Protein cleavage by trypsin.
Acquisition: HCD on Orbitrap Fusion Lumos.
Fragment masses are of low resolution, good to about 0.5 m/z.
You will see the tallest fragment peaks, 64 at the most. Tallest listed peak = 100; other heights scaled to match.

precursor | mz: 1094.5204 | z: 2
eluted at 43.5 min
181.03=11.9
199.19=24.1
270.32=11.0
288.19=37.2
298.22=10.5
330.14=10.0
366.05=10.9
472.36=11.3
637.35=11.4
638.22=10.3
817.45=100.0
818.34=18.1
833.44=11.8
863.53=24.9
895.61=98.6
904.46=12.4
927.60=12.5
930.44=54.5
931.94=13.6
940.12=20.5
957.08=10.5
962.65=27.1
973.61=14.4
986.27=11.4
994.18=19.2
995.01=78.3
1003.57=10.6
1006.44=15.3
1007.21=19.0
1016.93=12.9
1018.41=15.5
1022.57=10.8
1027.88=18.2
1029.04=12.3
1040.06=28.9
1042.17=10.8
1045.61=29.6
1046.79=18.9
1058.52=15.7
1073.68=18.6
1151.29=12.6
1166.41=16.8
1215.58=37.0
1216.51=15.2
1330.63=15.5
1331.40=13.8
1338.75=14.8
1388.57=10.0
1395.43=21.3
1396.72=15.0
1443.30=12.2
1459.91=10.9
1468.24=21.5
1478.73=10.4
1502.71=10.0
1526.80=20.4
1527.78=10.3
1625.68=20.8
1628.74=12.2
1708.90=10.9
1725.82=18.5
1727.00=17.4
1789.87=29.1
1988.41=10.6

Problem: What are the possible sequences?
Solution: {"LSPTPSM(ox)QDGLDLPSETDLR": 0.99}

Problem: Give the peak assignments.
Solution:
y2+	288.19
y7+	817.45
y8+	930.44
y9+	1045.61
y11+	1215.58
y12+	1330.63
y16+	1789.87
y16++	895.61
b3+	298.22
b9+	973.61
a3+ or y2-H2O+	270.32
y7+ M+1	818.34
y9+ M+1	1046.79
y11+ M+1	1216.51

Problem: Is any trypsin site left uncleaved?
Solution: None.

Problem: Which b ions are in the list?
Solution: b3 and b9.

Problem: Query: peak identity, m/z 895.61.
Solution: The ion observed at m/z 895.61 is y16++. It represents the last 16 residues (PSMQDGLDLPSETDLR), charge 2+.